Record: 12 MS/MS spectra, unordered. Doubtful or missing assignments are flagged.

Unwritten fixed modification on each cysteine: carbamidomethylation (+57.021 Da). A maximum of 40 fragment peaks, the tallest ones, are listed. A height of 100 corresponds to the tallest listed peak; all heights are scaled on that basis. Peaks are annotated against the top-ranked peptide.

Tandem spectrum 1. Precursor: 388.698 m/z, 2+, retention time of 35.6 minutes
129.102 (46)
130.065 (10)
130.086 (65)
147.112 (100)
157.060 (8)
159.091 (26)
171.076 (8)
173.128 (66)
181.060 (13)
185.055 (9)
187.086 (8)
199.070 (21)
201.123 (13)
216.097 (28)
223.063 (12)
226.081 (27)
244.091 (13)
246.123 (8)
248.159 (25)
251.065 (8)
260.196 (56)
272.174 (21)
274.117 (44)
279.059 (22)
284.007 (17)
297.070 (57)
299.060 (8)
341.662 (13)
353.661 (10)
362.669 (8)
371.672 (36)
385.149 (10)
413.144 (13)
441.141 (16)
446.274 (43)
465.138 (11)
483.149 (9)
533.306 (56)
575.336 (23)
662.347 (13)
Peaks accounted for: 147.112 (y1 +K); 260.196 (y2 +I); 446.274 (y3 +W); 533.306 (y4 +S); 662.347 (y5 +E); 244.091 (b2 +NE); 129.102 (y1-H2O); 130.086 (y1-NH3); 226.081 (b2-H2O); 216.097 (a2); 246.123 (internal-SW-CO); 274.117 (internal-SW); 159.091 (Imm-W)
Call: NESWIK
Estimated confidence: near certain
Other candidates: nothing close
Order not shown by the fragments: none

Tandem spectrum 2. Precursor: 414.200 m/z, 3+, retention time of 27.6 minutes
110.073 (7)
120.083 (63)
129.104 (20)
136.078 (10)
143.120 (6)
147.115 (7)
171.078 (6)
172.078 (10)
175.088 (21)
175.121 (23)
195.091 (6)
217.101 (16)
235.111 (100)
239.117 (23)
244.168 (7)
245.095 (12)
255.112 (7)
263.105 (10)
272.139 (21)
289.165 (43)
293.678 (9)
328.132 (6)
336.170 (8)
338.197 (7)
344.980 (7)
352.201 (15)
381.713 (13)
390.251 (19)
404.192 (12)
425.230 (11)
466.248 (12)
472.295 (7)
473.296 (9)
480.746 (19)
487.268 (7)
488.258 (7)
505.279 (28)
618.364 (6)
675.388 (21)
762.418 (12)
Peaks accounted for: 147.115 (y1 +K); 390.251 (y3 +RS); 505.279 (y4 +D); 618.364 (y5 +L); 675.388 (y6 +G); 338.197 (y6^2); 762.418 (y7 +S); 381.713 (y7^2); 425.230 (y8^2 +S); 263.105 (b2 +DF); 129.104 (y1-H2O); 487.268 (y4-H2O); 480.746 (y9-H2O^2); 245.095 (b2-H2O); 235.111 (a2); 272.139 (internal-DR); 120.083 (Imm-F)
Call: DFESSGLDRSK
Estimated confidence: near certain
Other candidates: nothing close
Order not shown by the fragments: D1-F2, R9-S10

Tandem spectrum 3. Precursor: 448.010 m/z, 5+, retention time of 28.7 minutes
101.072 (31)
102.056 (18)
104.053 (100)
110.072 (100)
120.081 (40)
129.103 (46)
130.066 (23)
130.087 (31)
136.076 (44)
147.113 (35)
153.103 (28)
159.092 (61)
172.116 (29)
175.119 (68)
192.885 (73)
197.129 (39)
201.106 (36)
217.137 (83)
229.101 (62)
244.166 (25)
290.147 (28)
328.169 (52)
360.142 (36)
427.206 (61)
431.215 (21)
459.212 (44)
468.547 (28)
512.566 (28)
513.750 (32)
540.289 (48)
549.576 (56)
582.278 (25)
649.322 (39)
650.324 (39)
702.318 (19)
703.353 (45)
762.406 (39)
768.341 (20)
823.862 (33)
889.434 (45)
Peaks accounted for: 175.119 (y1 +R); 290.147 (y2 +D); 427.206 (y3 +H); 540.289 (y4 +L); 703.353 (y5 +Y); 889.434 (y6 +W); 513.750 (y7^2 +H); 582.278 (y8^2 +H); 768.341 (y11^2 +DQE); 512.566 (y11^3); 197.129 (b2 +VP); 328.169 (b3 +M); 459.212 (b4 +M); 702.318 (y10-NH3^2); 823.862 (y12-NH3^2); 431.215 (a4); 201.106 (internal-PM-CO); 229.101 (internal-PM); 360.142 (internal-PMM); 101.072 (Imm-Q); 102.056 (Imm-E); 104.053 (Imm-M); 110.072 (Imm-H); 136.076 (Imm-Y); 159.092 (Imm-W)
Call: VPMMLQDQEHHWYLHDR at M+1
Estimated confidence: very likely
Other candidates: nothing close
Order not shown by the fragments: V1-P2, L5-Q6, D7-E9

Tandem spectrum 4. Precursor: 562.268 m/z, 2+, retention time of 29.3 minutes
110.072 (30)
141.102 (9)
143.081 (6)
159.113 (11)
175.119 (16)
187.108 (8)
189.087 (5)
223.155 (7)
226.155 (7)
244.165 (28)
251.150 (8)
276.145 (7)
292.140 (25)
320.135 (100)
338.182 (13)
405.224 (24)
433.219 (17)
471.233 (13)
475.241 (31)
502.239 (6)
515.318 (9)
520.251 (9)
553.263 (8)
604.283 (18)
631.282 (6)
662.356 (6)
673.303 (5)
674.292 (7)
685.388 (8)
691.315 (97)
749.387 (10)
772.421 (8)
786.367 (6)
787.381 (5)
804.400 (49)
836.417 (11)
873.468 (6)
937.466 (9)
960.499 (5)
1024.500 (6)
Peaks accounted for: 175.119 (y1 +R); 338.182 (y2 +Y); 475.241 (y3 +H); 604.283 (y4 +E); 691.315 (y5 +S); 804.400 (y6 +L); 471.233 (y7^2 +H); 320.135 (b3 +(-17.03)-QAH); 433.219 (b4 +L); 520.251 (b5 +S); 673.303 (y5-H2O); 674.292 (y5-NH3); 502.239 (b5-H2O); 631.282 (b6-H2O); 292.140 (a3); 405.224 (a4); 553.263 (parent-H2O^2); 223.155 (internal-HL-CO); 251.150 (internal-HL); 110.072 (Imm-H)
Call: (-17.03)-QAHLSEHYR
Estimated confidence: near certain
Other candidates: nothing close
Order not shown by the fragments: Q1-A2

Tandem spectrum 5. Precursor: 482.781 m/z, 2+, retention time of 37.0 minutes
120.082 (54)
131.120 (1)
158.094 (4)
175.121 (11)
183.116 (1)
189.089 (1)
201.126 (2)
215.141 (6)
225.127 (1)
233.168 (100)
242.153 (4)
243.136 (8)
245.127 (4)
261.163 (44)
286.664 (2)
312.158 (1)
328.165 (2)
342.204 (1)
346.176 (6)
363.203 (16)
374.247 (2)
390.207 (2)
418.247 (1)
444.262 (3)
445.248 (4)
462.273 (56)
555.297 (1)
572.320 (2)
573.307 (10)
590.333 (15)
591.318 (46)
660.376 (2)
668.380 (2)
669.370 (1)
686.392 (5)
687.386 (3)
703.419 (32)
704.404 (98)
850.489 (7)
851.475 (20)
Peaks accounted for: 175.121 (y1 +R); 363.203 (y3 +TS); 462.273 (y4 +V); 591.318 (y5 +Q(+0.98)); 704.404 (y6 +L); 851.475 (y7 +F); 261.163 (b2 +IF); 374.247 (b3 +L); 158.094 (y1-NH3); 245.127 (y2-NH3); 346.176 (y3-NH3); 444.262 (y4-H2O); 445.248 (y4-NH3); 573.307 (y5-H2O); 686.392 (y6-H2O); 233.168 (a2); 183.116 (internal-VT-H2O); 189.089 (internal-TS); 201.126 (internal-VT); 215.141 (internal-LQ(+0.98)-CO); 243.136 (internal-LQ(+0.98)); 342.204 (internal-LQ(+0.98)V); 390.207 (internal-FLQ(+0.98)); 120.082 (Imm-F)
Call: IFLQ(+0.98)VTSR
Estimated confidence: very likely
Other candidates: IFLQVTSR at M+1 (long shot)
Order not shown by the fragments: T6-S7

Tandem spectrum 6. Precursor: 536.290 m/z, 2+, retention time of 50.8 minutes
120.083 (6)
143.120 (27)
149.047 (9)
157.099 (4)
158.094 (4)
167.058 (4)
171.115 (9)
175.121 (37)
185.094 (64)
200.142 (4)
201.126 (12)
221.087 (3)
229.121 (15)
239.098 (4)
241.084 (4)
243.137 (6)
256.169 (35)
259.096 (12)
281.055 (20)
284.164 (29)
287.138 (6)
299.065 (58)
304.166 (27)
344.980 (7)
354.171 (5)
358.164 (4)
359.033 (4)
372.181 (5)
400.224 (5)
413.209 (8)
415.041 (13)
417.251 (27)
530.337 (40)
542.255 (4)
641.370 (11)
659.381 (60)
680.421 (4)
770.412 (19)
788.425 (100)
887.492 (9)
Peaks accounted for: 175.121 (y1 +R); 304.166 (y2 +E); 417.251 (y3 +L); 530.337 (y4 +L); 659.381 (y5 +E); 788.425 (y6 +E); 887.492 (y7 +V); 185.094 (b2 +(+42.01)-AA); 284.164 (b3 +V); 413.209 (b4 +E); 542.255 (b5 +E); 158.094 (y1-NH3); 287.138 (y2-NH3); 400.224 (y3-NH3); 641.370 (y5-H2O); 770.412 (y6-H2O); 157.099 (a2); 256.169 (a3); 143.120 (internal-AV-CO); 171.115 (internal-AV); 201.126 (internal-VE-CO); 229.121 (internal-VE); 241.084 (internal-EE-H2O); 243.137 (internal-EL); 259.096 (internal-EE); 354.171 (internal-EEL-H2O); 358.164 (internal-VEE); 372.181 (internal-EEL)
Call: (+42.01)-AAVEELLER
Estimated confidence: near certain
Other candidates: nothing close
Order not shown by the fragments: A1-A2

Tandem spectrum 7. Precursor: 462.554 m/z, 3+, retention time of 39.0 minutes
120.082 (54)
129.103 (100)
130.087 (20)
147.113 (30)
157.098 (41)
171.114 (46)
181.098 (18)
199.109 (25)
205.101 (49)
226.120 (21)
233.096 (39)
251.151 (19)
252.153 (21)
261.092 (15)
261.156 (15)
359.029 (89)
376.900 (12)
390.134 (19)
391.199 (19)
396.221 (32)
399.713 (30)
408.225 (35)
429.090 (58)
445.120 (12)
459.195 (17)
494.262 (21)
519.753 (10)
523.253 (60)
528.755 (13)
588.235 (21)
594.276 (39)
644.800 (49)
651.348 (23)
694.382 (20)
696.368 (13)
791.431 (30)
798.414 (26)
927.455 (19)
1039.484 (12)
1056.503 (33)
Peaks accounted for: 147.113 (y1 +K); 261.156 (y2 +N); 408.225 (y3 +F); 523.253 (y4 +D); 651.348 (y5 +K); 798.414 (y6 +F); 399.713 (y6^2); 927.455 (y7 +E); 1056.503 (y8 +E); 528.755 (y8^2); 594.276 (y9^2 +M); 644.800 (y10^2 +T); 199.109 (b2 +PT); 459.195 (b4 +ME); 588.235 (b5 +E); 129.103 (y1-H2O); 130.087 (y1-NH3); 391.199 (y3-NH3); 1039.484 (y8-NH3); 519.753 (y8-H2O^2); 181.098 (b2-H2O); 171.114 (a2); 205.101 (internal-TM-CO); 233.096 (internal-TM); 261.092 (internal-ME); 390.134 (internal-MEE); 120.082 (Imm-F)
Call: PTMEEFKDFNK
Estimated confidence: near certain
Other candidates: nothing close
Order not shown by the fragments: none

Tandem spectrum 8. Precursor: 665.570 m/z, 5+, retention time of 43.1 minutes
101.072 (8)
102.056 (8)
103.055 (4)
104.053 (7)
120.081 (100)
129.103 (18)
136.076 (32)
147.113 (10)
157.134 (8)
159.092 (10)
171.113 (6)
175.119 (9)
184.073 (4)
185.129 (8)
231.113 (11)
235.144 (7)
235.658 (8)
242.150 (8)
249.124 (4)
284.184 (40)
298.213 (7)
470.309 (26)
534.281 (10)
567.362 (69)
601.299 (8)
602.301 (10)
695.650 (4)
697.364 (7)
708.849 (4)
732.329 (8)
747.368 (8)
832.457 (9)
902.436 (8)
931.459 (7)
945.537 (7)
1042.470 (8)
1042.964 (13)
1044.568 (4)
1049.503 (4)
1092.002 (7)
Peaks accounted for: 175.119 (y1 +R); 470.309 (y4 +PVV); 235.658 (y4^2); 567.362 (y5 +P); 284.184 (y5^2); 242.150 (b2 +QL); 747.368 (b6); 601.299 (b5-NH3); 101.072 (a1); 157.134 (internal-AL-CO); 185.129 (internal-AL); 298.213 (internal-ALL); 102.056 (Imm-E); 120.081 (Imm-F); 136.076 (Imm-Y); 602.301 (b5-NH3+i)
Call: QLYNVEATSYALLALLQLKDFDFVPPVVR at M+1
Estimated confidence: toss-up
Other candidates: nothing close

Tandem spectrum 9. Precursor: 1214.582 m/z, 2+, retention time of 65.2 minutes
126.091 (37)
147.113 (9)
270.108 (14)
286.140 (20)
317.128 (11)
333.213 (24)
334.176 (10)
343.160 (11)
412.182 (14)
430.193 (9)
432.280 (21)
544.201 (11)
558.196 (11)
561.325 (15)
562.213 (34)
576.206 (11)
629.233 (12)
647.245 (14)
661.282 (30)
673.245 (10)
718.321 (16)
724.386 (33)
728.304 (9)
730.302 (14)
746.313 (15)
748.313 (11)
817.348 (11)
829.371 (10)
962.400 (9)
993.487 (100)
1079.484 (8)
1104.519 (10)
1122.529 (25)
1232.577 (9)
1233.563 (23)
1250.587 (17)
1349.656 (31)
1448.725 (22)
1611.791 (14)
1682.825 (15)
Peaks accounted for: 147.113 (y1 +K); 333.213 (y3 +SV); 432.280 (y4 +V); 561.325 (y5 +E); 724.386 (y6 +Y); 993.487 (y9 +PGD); 1122.529 (y10 +E); 1250.587 (y11 +Q); 1349.656 (y12 +V); 1448.725 (y13 +V); 1611.791 (y14 +Y); 1682.825 (y15 +A); 286.140 (b2 +(+42.01)-KD); 343.160 (b3 +G); 430.193 (b4 +S); 647.245 (b6 +CG); 746.313 (b7 +V); 817.348 (b8 +A); 1079.484 (b10 +YV); 1104.519 (y10-H2O); 1232.577 (y11-H2O); 1233.563 (y11-NH3); 412.182 (b4-H2O); 629.233 (b6-H2O); 728.304 (b7-H2O); 962.400 (b9-H2O); 718.321 (a7); 270.108 (internal-PGD); 317.128 (internal-CGV); 334.176 (internal-VAY); 562.213 (internal-PGDYE); 661.282 (internal-PGDYEV)
Call: (+42.01)-KDGSCGVAYVVQEPGDYEVSVK
Estimated confidence: near certain
Other candidates: nothing close
Order not shown by the fragments: K1-D2, C5-G6, P14-D16, S20-V21

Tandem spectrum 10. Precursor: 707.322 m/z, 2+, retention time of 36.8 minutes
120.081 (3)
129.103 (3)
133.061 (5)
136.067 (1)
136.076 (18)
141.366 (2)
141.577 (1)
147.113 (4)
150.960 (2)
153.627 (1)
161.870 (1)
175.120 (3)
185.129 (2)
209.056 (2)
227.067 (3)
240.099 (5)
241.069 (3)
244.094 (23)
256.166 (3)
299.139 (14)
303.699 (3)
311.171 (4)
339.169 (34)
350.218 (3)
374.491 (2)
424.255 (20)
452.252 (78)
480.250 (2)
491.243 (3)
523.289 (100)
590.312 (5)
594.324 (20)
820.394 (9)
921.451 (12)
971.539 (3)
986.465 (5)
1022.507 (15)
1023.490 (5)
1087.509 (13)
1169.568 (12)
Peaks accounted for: 175.120 (y1 +R); 491.243 (y4 +NMA); 590.312 (y5 +V); 921.451 (y8 +TTE); 1022.507 (y9 +T); 1169.568 (y10 +F); 227.067 (b2-H2O); 120.081 (Imm-F)
Call: DQ(+0.98)FTTTEVNMAR
Estimated confidence: toss-up
Other candidates: DQFTTTEVNMAR at M+1 (long shot)

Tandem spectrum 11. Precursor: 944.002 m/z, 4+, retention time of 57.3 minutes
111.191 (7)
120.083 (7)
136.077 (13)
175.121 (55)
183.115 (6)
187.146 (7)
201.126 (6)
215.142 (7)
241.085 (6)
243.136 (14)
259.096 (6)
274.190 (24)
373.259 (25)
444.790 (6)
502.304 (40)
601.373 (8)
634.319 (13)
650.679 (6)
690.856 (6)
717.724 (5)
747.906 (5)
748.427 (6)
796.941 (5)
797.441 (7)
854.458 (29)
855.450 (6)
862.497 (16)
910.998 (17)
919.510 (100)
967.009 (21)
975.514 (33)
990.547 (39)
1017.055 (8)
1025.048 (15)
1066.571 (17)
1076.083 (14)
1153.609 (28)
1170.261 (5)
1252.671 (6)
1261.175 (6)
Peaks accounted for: 175.121 (y1 +R); 274.190 (y2 +V); 373.259 (y3 +V); 502.304 (y4 +E); 601.373 (y5 +V); 862.497 (y7 +NF); 919.510 (y8 +G); 990.547 (y9 +A); 1153.609 (y10 +Y); 1252.671 (y11 +V); 634.319 (b11^2); 690.856 (b12^2 +I); 796.941 (b14^2 +IV); 854.458 (b15^2 +D); 910.998 (b16^2 +L); 975.514 (b17^2 +E); 650.679 (b17^3); 1025.048 (b18^2 +V); 1261.175 (b22^2); 967.009 (b17-NH3^2); 1066.571 (b19-H2O^2); 183.115 (internal-VT-H2O); 187.146 (internal-TL-CO); 201.126 (internal-VT); 215.142 (internal-TL); 241.085 (internal-EE-H2O); 243.136 (internal-LE); 259.096 (internal-EE); 120.083 (Imm-F); 136.077 (Imm-Y); 797.441 (b14^2+i)
Call: QQDRNIPRGSDIIVDLEVTLEEVYAGNFVEVVR
Estimated confidence: near certain
Other candidates: nothing close
Order not shown by the fragments: Q1-D11, I13-V14, T19-E22, N27-F28

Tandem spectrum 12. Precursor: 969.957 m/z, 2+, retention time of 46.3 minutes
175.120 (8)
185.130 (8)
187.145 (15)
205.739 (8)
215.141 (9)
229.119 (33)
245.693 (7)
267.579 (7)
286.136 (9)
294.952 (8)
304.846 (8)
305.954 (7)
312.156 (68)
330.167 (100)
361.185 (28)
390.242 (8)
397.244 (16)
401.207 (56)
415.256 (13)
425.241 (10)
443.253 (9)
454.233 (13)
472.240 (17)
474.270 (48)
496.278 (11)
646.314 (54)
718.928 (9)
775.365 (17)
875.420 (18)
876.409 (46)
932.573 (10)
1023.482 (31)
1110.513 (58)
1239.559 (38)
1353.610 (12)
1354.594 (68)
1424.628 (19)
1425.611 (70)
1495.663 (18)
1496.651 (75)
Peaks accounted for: 175.120 (y1 +R); 361.185 (y3 +GE); 474.270 (y4 +L); 646.314 (y6 +GD); 775.365 (y7 +Q(+0.98)); 876.409 (y8 +T); 1023.482 (y9 +F); 1110.513 (y10 +S); 1239.559 (y11 +E); 1354.594 (y12 +D); 1425.611 (y13 +A); 1496.651 (y14 +A); 229.119 (b2 +ID); 330.167 (b3 +T); 443.253 (b4 +I); 312.156 (b3-H2O); 425.241 (b4-H2O); 496.278 (b5-H2O); 415.256 (a4); 185.130 (internal-IA); 187.145 (internal-TI-CO); 215.141 (internal-TI); 401.207 (internal-DTIA)
Call: IDTIAADESFTQ(+0.98)GDLGER
Estimated confidence: near certain
Other candidates: nothing close
Order not shown by the fragments: I1-D2, G13-D14, G16-E17

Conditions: The sample material stems from Homo sapiens. Digested with trypsin. The fragmentation method was HCD.